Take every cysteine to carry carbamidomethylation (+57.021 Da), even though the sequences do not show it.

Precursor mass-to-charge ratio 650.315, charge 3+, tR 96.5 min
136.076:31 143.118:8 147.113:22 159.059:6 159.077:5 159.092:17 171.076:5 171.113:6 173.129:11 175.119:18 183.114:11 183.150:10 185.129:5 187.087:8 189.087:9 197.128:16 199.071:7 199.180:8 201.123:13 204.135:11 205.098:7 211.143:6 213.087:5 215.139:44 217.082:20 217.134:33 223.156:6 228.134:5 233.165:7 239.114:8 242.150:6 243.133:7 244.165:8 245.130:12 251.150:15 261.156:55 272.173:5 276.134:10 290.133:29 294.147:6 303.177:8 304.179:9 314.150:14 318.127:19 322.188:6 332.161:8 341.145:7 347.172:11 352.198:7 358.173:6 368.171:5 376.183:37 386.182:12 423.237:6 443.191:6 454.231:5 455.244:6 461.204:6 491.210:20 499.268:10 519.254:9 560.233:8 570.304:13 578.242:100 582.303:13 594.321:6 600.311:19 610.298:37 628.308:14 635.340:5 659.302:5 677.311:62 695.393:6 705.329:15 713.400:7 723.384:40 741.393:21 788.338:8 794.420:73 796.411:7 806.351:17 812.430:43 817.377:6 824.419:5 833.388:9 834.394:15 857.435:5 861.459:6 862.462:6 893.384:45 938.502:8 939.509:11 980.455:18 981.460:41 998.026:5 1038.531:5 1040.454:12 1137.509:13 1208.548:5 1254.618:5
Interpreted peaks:
y1 +K: 147.113
y2 +G: 204.135
y3 +G: 261.156
y4 +D: 376.183
y5 +D: 491.210
y6 +S: 578.242
y7 +V: 677.311
y8 +E: 806.351
y9 +S: 893.384
y10 +F: 1040.454
y11 +P: 1137.509
y12 +A: 1208.548
b2 +EI: 243.133
b5 +FTH: 628.308
b6 +L: 741.393
b7 +A: 812.430
b8++ +P: 455.244
y4-H2O: 358.173
y6-H2O: 560.233
y7-H2O: 659.302
y8-H2O: 788.338
b5-H2O: 610.298
b6-H2O: 723.384
b7-H2O: 794.420
b11-H2O: 1254.618
a2: 215.139
a5: 600.311
a6: 713.400
internal-LA: 185.129
internal-SE-CO: 189.087
internal-SE-H2O: 199.071
internal-SE: 217.082
internal-PF-CO: 217.134
internal-HL-CO: 223.156
internal-TH: 239.114
internal-PF: 245.130
internal-HL: 251.150
internal-PFS-H2O: 314.150
internal-HLA: 322.188
internal-PFS: 332.161
internal-THL: 352.198
internal-FTH-H2O: 368.171
internal-FTH: 386.182
internal-THLA: 423.237
internal-PFSE: 461.204
internal-IFTH: 499.268
Call: EIFTHLAPFSEVSDDGGK 0.99
PTMs: none
Theoretical neutral mass: 1947.9214 Da
Explained intensity: 63%
Backbone bonds with an ion: 14 of 17
From protein: DENN domain-containing protein 10 (Dennd10, Q9D8N2)
Organism: Mus musculus
Neutral mass: 1947.923 Da
Residues the ladder does not order: E1-I2, F3-H5
Likely interfering peptide: MWFQWSEQR [z=2] - y1 175.119, y2 303.177, b2 318.127, y4 519.254, y5 705.329, y6 833.388, y7 980.455

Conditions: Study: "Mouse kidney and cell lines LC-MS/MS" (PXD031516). Taxonomy: Mus musculus. Recorded for this sample: genotype: wild type. Peptides were produced with trypsin as the protease. MS/MS fragmentation: HCD.